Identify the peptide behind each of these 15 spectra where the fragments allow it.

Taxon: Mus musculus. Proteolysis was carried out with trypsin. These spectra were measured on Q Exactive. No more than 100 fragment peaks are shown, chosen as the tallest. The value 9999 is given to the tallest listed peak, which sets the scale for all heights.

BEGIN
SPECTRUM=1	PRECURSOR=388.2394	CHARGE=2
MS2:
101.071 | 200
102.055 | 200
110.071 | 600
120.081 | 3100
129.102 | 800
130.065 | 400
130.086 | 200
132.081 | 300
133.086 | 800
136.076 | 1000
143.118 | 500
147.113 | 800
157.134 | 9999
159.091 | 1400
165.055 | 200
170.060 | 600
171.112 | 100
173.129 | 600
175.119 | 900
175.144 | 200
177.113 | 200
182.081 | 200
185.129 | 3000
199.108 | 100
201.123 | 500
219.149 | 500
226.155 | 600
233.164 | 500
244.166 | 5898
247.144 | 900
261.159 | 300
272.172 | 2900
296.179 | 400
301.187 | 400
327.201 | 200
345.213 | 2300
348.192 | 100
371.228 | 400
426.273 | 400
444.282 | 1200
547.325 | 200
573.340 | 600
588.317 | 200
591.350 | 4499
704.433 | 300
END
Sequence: ALFVTPK, confident
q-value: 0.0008
Peaks accounted for:
imm F: 120.081
y1-H2O: 129.102
y1-NH3: 130.086
y1: 147.113
a2: 157.134
int(TP-CO): 171.112
int(VT-CO): 173.129
b2: 185.129
int(TP): 199.108
int(VT): 201.123
int(FV-CO): 219.149
y2-H2O: 226.155
int(LF-CO): 233.164
y2: 244.166
int(FV): 247.144
int(LF): 261.159
y5^2+: 296.179
y3-H2O: 327.201
y3: 345.213
int(FVT): 348.192
y4-H2O: 426.273
y4: 444.282
y5-H2O: 573.340
y5: 591.350
y6: 704.433

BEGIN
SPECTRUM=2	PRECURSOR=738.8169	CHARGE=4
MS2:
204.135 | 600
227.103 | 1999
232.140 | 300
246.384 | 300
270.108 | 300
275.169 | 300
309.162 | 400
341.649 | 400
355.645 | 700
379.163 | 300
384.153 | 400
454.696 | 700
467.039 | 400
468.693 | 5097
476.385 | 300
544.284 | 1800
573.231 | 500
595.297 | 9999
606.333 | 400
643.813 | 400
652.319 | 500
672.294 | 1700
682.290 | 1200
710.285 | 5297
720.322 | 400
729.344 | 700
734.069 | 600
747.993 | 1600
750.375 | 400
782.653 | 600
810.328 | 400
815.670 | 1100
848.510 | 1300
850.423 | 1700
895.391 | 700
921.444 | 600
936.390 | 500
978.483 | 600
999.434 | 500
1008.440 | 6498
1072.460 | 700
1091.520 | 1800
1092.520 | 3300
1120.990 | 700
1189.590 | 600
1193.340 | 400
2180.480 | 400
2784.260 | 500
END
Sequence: DREDGHPEPEDEEEEREHEVMTAGK isolated at M+2, fairly confident
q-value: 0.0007
Peaks accounted for:
y2: 204.135
y3: 275.169
b6^2+: 355.645
b3-NH3: 384.153
b8^2+: 468.693
b5: 573.231
y6: 606.333
y11^2+: 643.813
y17^3+: 672.294
a6: 682.290
b6: 710.285
prec-NH3^4+: 734.069
b8: 936.390
y17-NH3^2+: 999.434
y18^2+: 1072.460
y19^2+: 1120.990

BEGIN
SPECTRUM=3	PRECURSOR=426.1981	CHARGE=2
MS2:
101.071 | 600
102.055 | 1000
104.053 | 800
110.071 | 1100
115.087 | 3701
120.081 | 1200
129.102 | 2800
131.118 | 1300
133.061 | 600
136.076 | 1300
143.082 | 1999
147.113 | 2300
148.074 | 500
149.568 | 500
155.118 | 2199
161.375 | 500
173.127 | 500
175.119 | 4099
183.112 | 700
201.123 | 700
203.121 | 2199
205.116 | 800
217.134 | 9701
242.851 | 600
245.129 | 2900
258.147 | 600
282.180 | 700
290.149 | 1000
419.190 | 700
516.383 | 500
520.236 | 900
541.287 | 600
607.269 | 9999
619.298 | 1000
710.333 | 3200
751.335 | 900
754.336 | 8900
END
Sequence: PFSTEDR, confident
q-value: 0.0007
Peaks accounted for:
imm E: 102.055
imm F: 120.081
y1: 175.119
a2: 217.134
b2: 245.129
y2: 290.149
y3: 419.190
y4: 520.236
y5: 607.269
y6: 754.336

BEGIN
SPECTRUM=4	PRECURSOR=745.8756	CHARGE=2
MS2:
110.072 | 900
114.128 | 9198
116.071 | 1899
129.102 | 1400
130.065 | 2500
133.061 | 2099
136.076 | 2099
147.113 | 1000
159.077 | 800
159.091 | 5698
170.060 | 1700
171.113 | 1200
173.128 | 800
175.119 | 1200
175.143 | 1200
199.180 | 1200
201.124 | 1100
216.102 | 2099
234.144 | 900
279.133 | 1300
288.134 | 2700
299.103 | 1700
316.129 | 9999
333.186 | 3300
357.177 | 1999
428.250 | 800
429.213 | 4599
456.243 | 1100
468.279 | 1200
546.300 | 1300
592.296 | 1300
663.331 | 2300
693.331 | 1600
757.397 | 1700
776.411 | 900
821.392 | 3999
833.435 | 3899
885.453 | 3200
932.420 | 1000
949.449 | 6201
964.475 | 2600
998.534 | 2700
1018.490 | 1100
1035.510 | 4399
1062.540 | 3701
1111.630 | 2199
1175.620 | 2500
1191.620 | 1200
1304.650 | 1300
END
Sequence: WELLQQM(+15.99)NVGTR, fairly confident
Peaks accounted for:
int(GT): 159.077
imm W: 159.091
y1: 175.119
a2: 288.134
b2: 316.129
y3: 333.186
b3: 429.213
y5: 546.300
y6: 693.331
y7-CH4SO: 757.397
y7: 821.392
y8-CH4SO: 885.453
y8-NH3: 932.420
y8: 949.449
y9-CH4SO: 998.534
y9: 1062.540
y10: 1175.620
y11: 1304.650

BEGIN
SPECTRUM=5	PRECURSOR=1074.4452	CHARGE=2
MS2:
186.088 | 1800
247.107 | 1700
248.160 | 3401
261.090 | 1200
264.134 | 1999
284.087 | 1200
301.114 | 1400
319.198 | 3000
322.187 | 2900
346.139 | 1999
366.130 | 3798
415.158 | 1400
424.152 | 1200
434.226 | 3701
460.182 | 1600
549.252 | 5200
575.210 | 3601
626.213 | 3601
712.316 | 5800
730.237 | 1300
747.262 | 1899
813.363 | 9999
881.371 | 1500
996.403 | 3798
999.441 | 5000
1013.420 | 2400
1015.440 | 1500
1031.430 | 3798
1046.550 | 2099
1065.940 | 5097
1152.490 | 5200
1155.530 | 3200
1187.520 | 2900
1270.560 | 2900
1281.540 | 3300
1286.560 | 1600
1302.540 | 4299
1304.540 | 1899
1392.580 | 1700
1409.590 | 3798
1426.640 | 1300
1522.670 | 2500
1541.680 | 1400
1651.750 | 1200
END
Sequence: SDYMEIQEGVN(+0.98)NSNEDFR, fairly confident
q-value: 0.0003
Peaks accounted for:
y2: 322.187
b3: 366.130
int(YME): 424.152
b5: 626.213
y7: 881.371
b8: 996.403
prec-NH3^2+: 1065.940
b10: 1152.490
y11: 1281.540
y12-NH3: 1392.580
y12: 1409.590
y13: 1522.670
y14: 1651.750

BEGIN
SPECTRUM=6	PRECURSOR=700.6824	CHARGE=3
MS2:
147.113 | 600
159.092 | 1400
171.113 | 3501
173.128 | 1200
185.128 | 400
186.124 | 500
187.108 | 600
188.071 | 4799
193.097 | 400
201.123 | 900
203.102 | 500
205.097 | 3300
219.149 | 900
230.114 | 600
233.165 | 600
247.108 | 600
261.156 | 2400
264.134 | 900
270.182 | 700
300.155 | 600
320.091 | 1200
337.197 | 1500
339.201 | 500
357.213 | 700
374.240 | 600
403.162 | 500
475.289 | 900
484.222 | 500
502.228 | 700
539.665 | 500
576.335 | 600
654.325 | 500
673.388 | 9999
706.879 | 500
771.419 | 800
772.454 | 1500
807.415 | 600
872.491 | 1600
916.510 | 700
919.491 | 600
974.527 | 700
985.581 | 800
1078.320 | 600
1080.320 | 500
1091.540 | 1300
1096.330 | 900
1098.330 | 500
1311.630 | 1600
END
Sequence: AVVSMTTVGYGDM(+15.99)VPTTIGGK, confident
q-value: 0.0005
Peaks accounted for:
y1: 147.113
b2: 171.113
int(TV-CO): 173.128
y2-H2O: 186.124
y2-NH3: 187.108
int(TV): 201.123
int(TT): 203.102
y3: 261.156
b3: 270.182
int(PTT): 300.155
int(GDM(+15.99)): 320.091
y7^2+: 337.197
b4-H2O: 339.201
b4: 357.213
y4: 374.240
y5: 475.289
y6: 576.335
y7: 673.388
y8: 772.454
y9: 919.491
y11: 1091.540
y13: 1311.630

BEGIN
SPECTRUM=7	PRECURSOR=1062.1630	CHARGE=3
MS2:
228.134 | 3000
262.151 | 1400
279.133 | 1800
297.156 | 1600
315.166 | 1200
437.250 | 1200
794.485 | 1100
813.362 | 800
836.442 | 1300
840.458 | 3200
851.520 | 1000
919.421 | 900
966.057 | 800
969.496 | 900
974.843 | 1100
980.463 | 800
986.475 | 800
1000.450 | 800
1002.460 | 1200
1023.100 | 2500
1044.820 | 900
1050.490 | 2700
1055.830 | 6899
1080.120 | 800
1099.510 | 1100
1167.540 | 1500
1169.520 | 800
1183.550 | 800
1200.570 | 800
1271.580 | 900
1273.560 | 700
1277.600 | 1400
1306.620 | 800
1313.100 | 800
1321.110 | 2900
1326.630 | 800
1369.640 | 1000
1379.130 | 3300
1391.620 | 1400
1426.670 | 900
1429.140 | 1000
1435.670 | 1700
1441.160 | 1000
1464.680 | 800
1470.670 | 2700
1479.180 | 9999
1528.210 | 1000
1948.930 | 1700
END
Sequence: EEGQLQQPSVSASEGTGLM(+15.99)TRSESLTAESR isolated at M+3, tentative; else AATAAEVAASGSGEAREEAEAPGPAWDESQLR, doubtful; else EEGQ(+0.98)LQQPSVSASEGTGLM(+15.99)TRSESLTAESR isolated at M+2, doubtful
Peaks accounted for, assuming the first:
y2: 262.151
b7: 813.362
b11: 1183.550
y25^2+: 1313.100
y26^2+: 1369.640
b14: 1470.670

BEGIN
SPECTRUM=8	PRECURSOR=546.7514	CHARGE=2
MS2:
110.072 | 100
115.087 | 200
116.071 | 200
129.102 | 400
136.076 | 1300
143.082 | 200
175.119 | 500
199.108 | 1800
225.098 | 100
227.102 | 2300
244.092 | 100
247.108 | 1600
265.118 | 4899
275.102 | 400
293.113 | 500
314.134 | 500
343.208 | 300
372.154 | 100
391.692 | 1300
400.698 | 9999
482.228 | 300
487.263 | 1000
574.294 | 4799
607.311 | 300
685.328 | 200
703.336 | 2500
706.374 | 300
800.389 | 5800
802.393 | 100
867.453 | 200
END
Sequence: EYPESSGPAR, confident
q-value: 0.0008
Peaks accounted for:
imm Y: 136.076
y1: 175.119
int(PE-CO): 199.108
int(PE): 227.102
a2: 265.118
b2-H2O: 275.102
b2: 293.113
int(PES): 314.134
y3: 343.208
b3-H2O: 372.154
y8-H2O^2+: 391.692
y8^2+: 400.698
y9^2+: 482.228
y5: 487.263
y6: 574.294
y7-H2O: 685.328
y7: 703.336
y8: 800.389

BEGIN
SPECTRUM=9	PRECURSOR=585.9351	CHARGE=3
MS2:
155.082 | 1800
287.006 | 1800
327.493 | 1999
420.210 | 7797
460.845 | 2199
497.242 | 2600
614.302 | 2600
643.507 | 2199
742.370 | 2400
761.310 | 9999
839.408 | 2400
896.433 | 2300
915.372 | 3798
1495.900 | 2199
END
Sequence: GREEDSSPGPQSQSHR isolated at M+2, fairly confident
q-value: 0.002
Peaks accounted for:
int(PG): 155.082
y7^2+: 420.210
y9^2+: 497.242
y5: 614.302
y6: 742.370
b7: 761.310
y7: 839.408
y8: 896.433
b9: 915.372

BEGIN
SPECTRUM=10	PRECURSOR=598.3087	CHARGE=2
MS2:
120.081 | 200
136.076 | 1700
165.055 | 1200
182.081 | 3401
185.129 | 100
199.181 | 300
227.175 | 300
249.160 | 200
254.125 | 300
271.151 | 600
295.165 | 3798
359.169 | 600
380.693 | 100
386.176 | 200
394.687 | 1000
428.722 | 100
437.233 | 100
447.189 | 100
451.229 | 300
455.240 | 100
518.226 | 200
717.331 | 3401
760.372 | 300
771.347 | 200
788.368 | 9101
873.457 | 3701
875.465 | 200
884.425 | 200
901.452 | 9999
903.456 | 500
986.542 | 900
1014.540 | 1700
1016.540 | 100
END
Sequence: NRPSFDAILY, confident
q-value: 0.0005
Peaks accounted for:
imm F: 120.081
imm Y: 136.076
y1: 182.081
int(AI): 185.129
int(IL-CO): 199.181
int(IL): 227.175
b2-NH3: 254.125
b2: 271.151
y2: 295.165
b6^2+: 359.169
b7-NH3^2+: 386.176
b7^2+: 394.687
int(PSFD): 447.189
b8^2+: 451.229
b4: 455.240
int(PSFDA): 518.226
b6: 717.331
a7: 760.372
b7-NH3: 771.347
b7: 788.368
a8: 873.457
b8-NH3: 884.425
b8: 901.452
a9: 986.542
b9: 1014.540

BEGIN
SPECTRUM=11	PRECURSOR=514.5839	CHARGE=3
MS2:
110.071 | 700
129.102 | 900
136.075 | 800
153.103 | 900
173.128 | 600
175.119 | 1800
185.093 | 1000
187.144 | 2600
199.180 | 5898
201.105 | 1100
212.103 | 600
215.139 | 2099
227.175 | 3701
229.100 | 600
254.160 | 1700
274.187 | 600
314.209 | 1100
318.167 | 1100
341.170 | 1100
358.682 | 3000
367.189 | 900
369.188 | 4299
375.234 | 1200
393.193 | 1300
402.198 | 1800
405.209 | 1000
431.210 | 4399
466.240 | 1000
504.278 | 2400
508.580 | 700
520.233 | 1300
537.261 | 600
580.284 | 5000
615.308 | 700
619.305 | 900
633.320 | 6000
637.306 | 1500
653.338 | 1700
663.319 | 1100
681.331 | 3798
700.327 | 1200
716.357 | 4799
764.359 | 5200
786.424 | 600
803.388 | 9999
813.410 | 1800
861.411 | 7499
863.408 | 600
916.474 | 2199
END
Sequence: RPDPNTPMEETVR, confident
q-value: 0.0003
Peaks accounted for:
y1: 175.119
int(PM-CO): 201.105
int(PN): 212.103
int(PM): 229.100
b2: 254.160
y2: 274.187
b6^2+: 341.170
b3: 369.188
y3: 375.234
y7^2+: 431.210
b4: 466.240
y4: 504.278
prec-H2O^3+: 508.580
b5: 580.284
y5-H2O: 615.308
y5: 633.320
a6: 653.338
b6-H2O: 663.319
b6: 681.331
y6: 764.359
y7: 861.411

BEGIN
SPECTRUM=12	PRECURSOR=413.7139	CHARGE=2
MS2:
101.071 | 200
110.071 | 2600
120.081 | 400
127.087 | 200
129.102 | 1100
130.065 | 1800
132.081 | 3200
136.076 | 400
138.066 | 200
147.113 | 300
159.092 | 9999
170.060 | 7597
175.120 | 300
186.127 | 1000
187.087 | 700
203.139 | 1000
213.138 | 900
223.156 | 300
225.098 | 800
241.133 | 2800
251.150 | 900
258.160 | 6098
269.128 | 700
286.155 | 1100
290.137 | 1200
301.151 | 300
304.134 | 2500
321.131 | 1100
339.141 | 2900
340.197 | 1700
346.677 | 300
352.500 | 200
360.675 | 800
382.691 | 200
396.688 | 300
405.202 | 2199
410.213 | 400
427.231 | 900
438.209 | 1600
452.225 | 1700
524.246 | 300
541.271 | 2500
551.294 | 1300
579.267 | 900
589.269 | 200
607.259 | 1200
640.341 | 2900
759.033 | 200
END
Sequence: WVNSHLA, confident
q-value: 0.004
Peaks accounted for:
imm H: 110.071
imm W: 159.092
y2: 203.139
int(HL-CO): 223.156
int(SH): 225.098
int(HL): 251.150
a2: 258.160
b2: 286.155
int(VNS): 301.151
b5-NH3^2+: 304.134
int(NSH-H2O): 321.131
int(NSH): 339.141
y3: 340.197
b6-NH3^2+: 360.675
prec-NH3^2+: 405.202
y4: 427.231
int(VNSH): 438.209
int(NSHL): 452.225
y5-NH3: 524.246
y5: 541.271
b5-NH3: 607.259
y6: 640.341

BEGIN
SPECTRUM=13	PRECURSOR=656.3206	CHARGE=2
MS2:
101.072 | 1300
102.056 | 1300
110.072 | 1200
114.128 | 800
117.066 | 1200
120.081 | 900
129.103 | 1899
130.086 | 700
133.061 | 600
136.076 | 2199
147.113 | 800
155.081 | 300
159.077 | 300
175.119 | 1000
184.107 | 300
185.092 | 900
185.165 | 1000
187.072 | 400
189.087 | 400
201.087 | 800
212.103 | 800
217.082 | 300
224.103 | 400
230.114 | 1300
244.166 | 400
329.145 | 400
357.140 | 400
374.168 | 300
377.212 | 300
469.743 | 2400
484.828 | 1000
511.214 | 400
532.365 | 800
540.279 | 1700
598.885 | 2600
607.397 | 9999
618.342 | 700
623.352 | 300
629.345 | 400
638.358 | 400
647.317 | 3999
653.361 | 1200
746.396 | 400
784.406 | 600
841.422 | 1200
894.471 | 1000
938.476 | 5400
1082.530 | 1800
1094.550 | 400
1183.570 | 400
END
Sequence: QTGSPGMIYSTR(+14.02), tentative
Peaks accounted for:
a1: 101.072
imm Y: 136.076
int(PG): 155.081
int(TG): 159.077
int(SP): 185.092
int(ST): 189.087
b2-H2O: 212.103
b2: 230.114
b4-NH3: 357.140
b4: 374.168
y3: 377.212
y8^2+: 469.743
b6-NH3: 511.214
y4: 540.279
prec-H2O^2+: 647.317
y5: 653.361
y6: 784.406
y7: 841.422
y8: 938.476
y10: 1082.530
y11: 1183.570

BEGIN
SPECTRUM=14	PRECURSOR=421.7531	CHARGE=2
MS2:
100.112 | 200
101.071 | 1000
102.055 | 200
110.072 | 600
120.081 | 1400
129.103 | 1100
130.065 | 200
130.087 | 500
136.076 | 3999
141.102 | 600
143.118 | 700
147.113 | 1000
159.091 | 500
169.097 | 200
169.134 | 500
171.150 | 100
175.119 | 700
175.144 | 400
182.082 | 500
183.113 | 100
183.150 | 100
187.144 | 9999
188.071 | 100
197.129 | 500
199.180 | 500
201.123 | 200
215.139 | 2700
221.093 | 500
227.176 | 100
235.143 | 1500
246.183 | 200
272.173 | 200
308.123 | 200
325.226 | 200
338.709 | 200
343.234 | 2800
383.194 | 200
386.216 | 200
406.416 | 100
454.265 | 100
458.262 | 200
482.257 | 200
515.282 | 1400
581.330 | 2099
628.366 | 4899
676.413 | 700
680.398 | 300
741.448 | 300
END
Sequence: TLLGDPVK, confident
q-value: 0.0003
Peaks accounted for:
y1-H2O: 129.103
y1-NH3: 130.087
y1: 147.113
a2: 187.144
b2-H2O: 197.129
int(LL-CO): 199.180
b2: 215.139
int(LL): 227.176
y2: 246.183
y3-H2O: 325.226
y3: 343.234
int(LGDP): 383.194
y4: 458.262
b5-H2O: 482.257
y5: 515.282
y6: 628.366
y7: 741.448

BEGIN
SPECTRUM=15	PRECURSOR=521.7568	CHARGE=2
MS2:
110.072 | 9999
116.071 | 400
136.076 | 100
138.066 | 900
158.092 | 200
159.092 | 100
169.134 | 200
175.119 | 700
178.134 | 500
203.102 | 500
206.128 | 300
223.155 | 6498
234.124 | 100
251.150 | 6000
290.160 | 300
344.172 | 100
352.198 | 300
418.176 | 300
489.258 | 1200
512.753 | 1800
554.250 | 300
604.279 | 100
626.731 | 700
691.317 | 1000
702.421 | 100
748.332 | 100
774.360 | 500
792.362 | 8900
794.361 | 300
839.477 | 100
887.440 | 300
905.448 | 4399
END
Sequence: HLTSDQWR, confident
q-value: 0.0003
Peaks accounted for:
imm H: 110.072
y1-NH3: 158.092
imm W: 159.092
y1: 175.119
a2: 223.155
b2: 251.150
y2-NH3: 344.172
b3: 352.198
y3: 489.258
prec-H2O^2+: 512.753
y4: 604.279
y5: 691.317
y6-H2O: 774.360
y6: 792.362
y7-H2O: 887.440
y7: 905.448